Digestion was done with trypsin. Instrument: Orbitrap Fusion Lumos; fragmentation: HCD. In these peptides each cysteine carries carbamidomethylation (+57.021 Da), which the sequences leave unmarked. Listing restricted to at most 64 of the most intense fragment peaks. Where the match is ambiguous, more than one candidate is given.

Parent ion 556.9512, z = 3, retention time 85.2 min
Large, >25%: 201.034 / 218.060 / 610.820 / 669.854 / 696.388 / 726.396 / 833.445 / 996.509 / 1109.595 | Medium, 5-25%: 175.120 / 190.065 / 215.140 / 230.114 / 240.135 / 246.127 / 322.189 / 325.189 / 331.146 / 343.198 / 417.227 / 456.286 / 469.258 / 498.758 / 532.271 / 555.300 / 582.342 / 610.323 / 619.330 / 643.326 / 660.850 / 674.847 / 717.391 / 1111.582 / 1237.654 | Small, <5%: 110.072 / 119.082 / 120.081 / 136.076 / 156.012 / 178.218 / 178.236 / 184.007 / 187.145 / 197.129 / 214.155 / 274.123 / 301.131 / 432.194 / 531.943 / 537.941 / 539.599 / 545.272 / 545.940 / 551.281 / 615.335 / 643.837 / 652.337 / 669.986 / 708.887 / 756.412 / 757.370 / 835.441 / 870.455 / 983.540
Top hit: GCLTQLYHNIFFR, confident
Formula: C77H113N21O19S
Calculated monoisotopic mass: 1667.8242 Da
Cleavages seen: 12 of 12
Observed mass: 1667.832 Da
Cleavage: one end was not made by the enzyme
Order not shown by the fragments: none
Fragment assignments:
175.120 → y1
322.189 → y2
469.258 → y3
582.342 → y4
696.388 → y5
833.445 → y6
417.227 → y6++
996.509 → y7
498.758 → y7++
1109.595 → y8
555.300 → y8++
1237.654 → y9
619.330 → y9++
669.854 → y10++
726.396 → y11++
537.941 → y12+++
218.060 → b2
331.146 → b3
432.194 → b4
610.820 → y9-NH3++
660.850 → y10-H2O++
717.391 → y11-H2O++
190.065 → a2
551.281 → parent-NH3+++
187.145 → internal LT-CO
197.129 → internal LT-H2O
215.140 → internal LT
230.114 → internal TQ
246.127 → internal CL-CO
274.123 → internal CL
301.131 → internal YH
325.189 → internal LTQ-H2O
343.198 → internal LTQ
456.286 → internal LTQL
110.072 → imm H
120.081 → imm F
136.076 → imm Y